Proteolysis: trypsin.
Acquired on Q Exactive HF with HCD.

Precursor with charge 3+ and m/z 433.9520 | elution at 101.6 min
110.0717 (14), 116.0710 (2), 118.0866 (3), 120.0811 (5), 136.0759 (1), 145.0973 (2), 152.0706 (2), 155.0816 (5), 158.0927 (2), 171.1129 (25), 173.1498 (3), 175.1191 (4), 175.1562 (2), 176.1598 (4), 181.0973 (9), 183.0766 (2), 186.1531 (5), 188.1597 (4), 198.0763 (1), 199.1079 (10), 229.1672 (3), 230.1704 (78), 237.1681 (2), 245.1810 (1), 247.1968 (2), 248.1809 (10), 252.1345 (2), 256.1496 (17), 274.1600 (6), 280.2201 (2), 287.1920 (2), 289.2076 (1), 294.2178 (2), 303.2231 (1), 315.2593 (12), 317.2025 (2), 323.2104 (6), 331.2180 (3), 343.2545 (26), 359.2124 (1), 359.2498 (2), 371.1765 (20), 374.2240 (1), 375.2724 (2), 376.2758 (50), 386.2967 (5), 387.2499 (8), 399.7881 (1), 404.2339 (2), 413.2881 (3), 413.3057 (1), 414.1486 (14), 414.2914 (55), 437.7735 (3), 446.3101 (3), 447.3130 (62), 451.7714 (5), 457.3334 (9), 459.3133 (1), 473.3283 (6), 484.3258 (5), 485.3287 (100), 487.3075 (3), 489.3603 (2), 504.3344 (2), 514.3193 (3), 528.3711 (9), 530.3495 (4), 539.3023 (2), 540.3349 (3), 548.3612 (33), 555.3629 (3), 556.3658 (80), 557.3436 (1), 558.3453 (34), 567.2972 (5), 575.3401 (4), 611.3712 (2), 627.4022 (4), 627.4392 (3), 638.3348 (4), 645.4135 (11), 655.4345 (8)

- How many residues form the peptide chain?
  Number of residues: 9.

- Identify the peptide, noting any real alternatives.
  [+229.1629]-LAAAVPTAK[+229.1629]
Estimated confidence: 99%

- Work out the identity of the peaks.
  485.3287 -> b(3), 556.3658 -> b(4), 230.1704 -> tag ion, 447.3130 -> y(2), 414.2914 -> b(2), 376.2758 -> y(1), 548.3612 -> y(3), 343.2545 -> b(1), 171.1129 -> internal AV, 315.2593 -> a(1), 645.4135 -> y(4), 199.1079 -> internal PT, 457.3334 -> a(3), 528.3711 -> a(4), 181.0973 -> internal PT-H2O, 655.4345 -> b(5), 323.2104 -> y(4)++, 386.2967 -> a(2), 530.3495 -> y(3)-H2O, 627.4022 -> y(4)-H2O, 627.4392 -> a(5), 359.2498 -> y(1)-NH3

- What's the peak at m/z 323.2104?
  At m/z 323.2104 the ion is y(4)++, which denotes the last 4 residues (PTAK), charge 2+.

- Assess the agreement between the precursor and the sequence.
  Calculated m/z: 433.9515; error: +1.1 ppm.

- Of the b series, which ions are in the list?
  b1, b2, b3, b4 and b5.